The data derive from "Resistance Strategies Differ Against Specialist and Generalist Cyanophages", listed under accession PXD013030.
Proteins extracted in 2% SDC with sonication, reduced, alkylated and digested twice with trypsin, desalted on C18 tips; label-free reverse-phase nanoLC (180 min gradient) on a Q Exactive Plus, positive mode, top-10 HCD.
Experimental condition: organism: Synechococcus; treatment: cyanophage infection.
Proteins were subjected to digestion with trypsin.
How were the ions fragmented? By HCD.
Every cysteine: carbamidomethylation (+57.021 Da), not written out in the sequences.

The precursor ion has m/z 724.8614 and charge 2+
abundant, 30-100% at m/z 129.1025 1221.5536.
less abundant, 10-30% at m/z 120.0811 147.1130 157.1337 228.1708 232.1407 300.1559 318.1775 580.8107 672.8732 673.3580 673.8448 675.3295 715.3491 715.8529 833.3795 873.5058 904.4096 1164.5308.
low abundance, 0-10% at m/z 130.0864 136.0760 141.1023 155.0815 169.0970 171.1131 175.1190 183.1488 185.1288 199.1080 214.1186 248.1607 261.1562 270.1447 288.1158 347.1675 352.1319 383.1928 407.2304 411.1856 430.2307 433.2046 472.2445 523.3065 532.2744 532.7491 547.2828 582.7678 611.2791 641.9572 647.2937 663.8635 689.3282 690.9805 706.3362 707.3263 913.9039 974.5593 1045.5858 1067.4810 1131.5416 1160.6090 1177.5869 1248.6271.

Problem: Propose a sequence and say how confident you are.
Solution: VKGPYAWDVDGNK (confident, 99%)

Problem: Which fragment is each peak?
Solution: 129.1025 y1-H2O; 130.0864 y1-NH3; 136.0760 immonium Y; 147.1130 y1; 228.1708 b2; 261.1562 y2; 318.1775 y3; 433.2046 y4; 532.2744 y5; 582.7678 y10++; 611.2791 y11++; 647.2937 y6; 675.3295 y12++; 715.8529 p-H2O++; 833.3795 y7; 904.4096 y8; 1067.4810 y9; 1131.5416 b10; 1164.5308 y10; 1221.5536 y11

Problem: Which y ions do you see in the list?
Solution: y1, y2, y3, y4, y5, y6, y7, y8, y9, y10, y11 and y12.